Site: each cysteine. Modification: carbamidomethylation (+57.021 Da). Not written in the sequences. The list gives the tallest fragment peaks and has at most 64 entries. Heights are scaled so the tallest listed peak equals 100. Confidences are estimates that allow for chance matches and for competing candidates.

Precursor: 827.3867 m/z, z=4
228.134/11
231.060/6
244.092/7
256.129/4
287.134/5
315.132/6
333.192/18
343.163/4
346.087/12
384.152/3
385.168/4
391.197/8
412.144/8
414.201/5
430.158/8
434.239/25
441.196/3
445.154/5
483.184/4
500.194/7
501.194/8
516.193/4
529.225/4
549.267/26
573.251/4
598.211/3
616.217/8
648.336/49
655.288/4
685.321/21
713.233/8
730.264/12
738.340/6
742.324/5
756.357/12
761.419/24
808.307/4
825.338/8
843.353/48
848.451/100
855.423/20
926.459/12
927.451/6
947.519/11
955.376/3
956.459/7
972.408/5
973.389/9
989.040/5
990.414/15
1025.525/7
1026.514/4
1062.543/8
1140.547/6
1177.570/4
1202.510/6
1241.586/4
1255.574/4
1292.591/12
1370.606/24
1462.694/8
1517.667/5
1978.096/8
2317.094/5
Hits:
- N[Deamidated]GAADADNLFPASEDGKAVAVDDDVSIVDTWK [98%]
Precursor mass error: -1.1 ppm
Backbone bonds with an ion: 19 of 31
Residues whose order the peaks leave open: N1-A3, P11-V19, A20-V21, W31-K32
Peak labels: 333.192: y2, 434.239: y3, 549.267: y4, 648.336: y5, 761.419: y6, 848.451: y7, 947.519: y8, 1062.543: y9, 1177.570: y10, 1292.591: y11, 1462.694: y13, 2317.094: y22, 244.092: b3, 315.132: b4, 430.158: b5, 501.194: b6, 616.217: b7, 730.264: b8, 843.353: b9, 990.414: b10, 412.144: b5-H2O, 483.184: b6-H2O, 598.211: b7-H2O, 713.233: b8-NH3, 825.338: b9-H2O, 972.408: b10-H2O, 973.389: b10-NH3, 287.134: a4, 228.134: internal NL, 231.060: internal DD, 256.129: internal PAS, 343.163: internal DNL, 346.087: internal DDD, 414.201: internal ADNL, 445.154: internal VDDD

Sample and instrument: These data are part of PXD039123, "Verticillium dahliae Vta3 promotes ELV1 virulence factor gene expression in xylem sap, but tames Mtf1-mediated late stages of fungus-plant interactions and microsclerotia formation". Sample species: Verticillium dahliae JR2. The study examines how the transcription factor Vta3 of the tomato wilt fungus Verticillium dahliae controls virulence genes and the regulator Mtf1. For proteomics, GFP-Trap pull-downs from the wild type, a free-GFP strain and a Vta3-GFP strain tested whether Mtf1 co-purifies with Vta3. Sample details: strain: JR2; material: mycelium; medium: potato dextrose medium; time: 5 days growth; extract: GFP-Trap pull-down eluate. Protein digestion was performed with trypsin. Instrument = Q Exactive HF. Charge deconvolution was applied to those fragments whose charge was readable.